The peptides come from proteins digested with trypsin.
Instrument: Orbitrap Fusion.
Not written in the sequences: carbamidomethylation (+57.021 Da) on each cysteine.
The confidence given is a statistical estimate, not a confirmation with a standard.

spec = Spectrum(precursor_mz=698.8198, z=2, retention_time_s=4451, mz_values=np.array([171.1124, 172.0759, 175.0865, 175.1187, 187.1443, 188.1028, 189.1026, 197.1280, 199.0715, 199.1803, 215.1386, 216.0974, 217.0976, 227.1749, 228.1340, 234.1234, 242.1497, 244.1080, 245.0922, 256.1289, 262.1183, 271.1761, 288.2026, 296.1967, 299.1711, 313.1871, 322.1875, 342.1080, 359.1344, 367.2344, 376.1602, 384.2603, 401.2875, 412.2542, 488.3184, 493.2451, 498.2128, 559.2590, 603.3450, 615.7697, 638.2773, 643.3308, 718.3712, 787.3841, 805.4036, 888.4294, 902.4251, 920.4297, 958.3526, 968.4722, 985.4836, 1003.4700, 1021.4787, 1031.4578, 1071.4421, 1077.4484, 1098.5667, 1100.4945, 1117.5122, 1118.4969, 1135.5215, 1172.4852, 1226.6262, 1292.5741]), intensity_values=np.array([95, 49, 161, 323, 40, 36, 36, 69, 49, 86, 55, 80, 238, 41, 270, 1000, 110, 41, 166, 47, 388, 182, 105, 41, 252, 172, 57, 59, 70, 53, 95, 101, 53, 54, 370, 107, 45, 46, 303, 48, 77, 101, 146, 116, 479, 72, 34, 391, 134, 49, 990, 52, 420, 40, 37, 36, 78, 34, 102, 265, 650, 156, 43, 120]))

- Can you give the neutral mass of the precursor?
  1395.625 Da, calculated as (m/z − 1.00728) × 2.

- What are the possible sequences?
  NFNTDSDDSILR - 99%

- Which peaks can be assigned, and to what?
  175.12: y1 +R
288.20: y2 +L
401.29: y3 +I
488.32: y4 +S
603.35: y5 +D
718.37: y6 +D
805.40: y7 +S
920.43: y8 +D
1021.48: y9 +T
1135.52: y10 +N
262.12: b2 +NF
376.16: b3 +N
271.18: y2-NH3
384.26: y3-NH3
902.43: y8-H2O
1003.47: y9-H2O
1117.51: y10-H2O
1118.50: y10-NH3
559.26: y10-H2O 2+
244.11: b2-H2O
245.09: b2-NH3
359.13: b3-NH3
234.12: a2
188.10: internal-NT-CO
199.18: internal-IL-CO
216.10: internal-NT
227.17: internal-IL
Apparently also in the isolation window: AVGALPTGSPGWQR (2+, m/z 698.87): b2 171.11, b3 228.13, b4 299.17, b5 412.25, y5 643.33, y7 787.38, y8 888.43, y9 985.48, y10 1098.57, y12 1226.63